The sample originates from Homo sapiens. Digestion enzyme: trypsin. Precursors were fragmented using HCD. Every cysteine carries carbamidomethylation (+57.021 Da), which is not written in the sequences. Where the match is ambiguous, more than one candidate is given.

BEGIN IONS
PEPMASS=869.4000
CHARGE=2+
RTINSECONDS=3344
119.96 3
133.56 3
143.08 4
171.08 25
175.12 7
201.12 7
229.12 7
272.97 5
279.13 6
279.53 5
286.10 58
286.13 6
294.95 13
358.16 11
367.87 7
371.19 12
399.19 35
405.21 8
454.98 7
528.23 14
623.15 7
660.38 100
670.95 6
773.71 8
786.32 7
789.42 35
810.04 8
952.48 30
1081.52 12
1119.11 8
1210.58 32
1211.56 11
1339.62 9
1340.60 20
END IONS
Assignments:
175.12	y1 +R
660.38	y5
789.42	y6 +E
952.48	y7 +Y
1081.52	y8 +E
1210.58	y9 +E
1339.62	y10 +E
171.08	b1 +(ac)-Q
286.10	b2 +D
399.19	b3 +L
528.23	b4 +E
786.32	b6 +EE
143.08	a1
371.19	a3
201.12	internal DL-CO
229.12	internal DL
358.16	internal DLE
Peptide call: (ac)-QDLEEEYEPQFLR
Certainty: high, 99%
Competing matches: none
Molecular formula: C77H112N18O28 | Precursor mass error: -2.2 ppm | Share of listed intensity explained: 75% | Residues the ladder does not order: P9-L12